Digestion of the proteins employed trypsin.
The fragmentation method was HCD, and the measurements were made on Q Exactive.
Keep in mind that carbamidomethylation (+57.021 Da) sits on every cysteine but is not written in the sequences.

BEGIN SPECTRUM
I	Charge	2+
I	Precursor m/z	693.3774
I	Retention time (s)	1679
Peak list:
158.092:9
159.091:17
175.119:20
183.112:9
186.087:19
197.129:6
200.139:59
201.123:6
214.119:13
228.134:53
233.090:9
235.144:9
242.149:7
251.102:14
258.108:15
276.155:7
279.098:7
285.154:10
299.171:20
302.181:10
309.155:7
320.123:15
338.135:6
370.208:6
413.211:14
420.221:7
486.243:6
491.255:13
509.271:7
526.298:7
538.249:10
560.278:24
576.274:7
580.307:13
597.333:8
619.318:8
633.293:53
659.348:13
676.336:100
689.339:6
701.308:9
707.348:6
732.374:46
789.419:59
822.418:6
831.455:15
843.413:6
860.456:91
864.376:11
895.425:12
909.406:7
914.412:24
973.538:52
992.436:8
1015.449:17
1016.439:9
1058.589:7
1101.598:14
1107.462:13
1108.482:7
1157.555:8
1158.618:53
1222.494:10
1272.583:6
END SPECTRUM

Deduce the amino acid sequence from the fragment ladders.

The precursor at m/z 693.3774 with charge 2+ has a neutral mass of 1384.740 Da.

y ladder, read from the C-terminal end, beginning with water plus a proton (19.018):
y1 175.119: +156.101 = R
y? 420.221: +245.102 = perhaps M + N (order unknown)
y? 491.255: +71.034 = A
y? 619.318: +128.063 = Q
y? 676.336: +57.018 = G
y? 789.419: +113.083 = L/I
y? 860.456: +71.037 = A
y? 973.538: +113.082 = L/I
y? 1101.598: +128.060 = Q
y? 1158.618: +57.020 = G
What remains between the final y ion and the whole peptide (MH+)? 227.13 = perhaps A + R, or L/I + N, or Q + V (order unknown)

b ladder, starting at 1.007 for a proton, read from the N-terminus:
b2 228.134: +227.127 = perhaps A + R, or L/I + N, or Q + V (order unknown)
b3 285.154: +57.020 = G
b4 413.211: +128.057 = Q
b5 526.298: +113.087 = L/I
b6 597.333: +71.035 = A

These singly charged ions give only part of the sequence: [227.127]GQLALGQA[245.102]R. Leu and Ile weigh the same, so both are written L.

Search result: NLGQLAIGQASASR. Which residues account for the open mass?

- NL: calculated 227.127, observed 227.127
- SAS: calculated 245.101, observed 245.102
Its calculated mass is 1384.742 Da, and the precursor gives 1384.740.

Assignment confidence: secure
Labelled peaks: y1 (175.119), y4 (420.221), y5 (491.255), y6 (619.318), y7 (676.336), y8 (789.419), y9 (860.456), y10 (973.538), y11 (1101.598), y12 (1158.618), b2 (228.134), b3 (285.154), b4 (413.211), b5 (526.298), b6 (597.333), y1-NH3 (158.092), b5-NH3 (509.271), b6-NH3 (580.307), a2 (200.139), int(GQ) (186.087), int(QL) (242.149), int(LGQ) (299.171), int(GQLA) (370.208)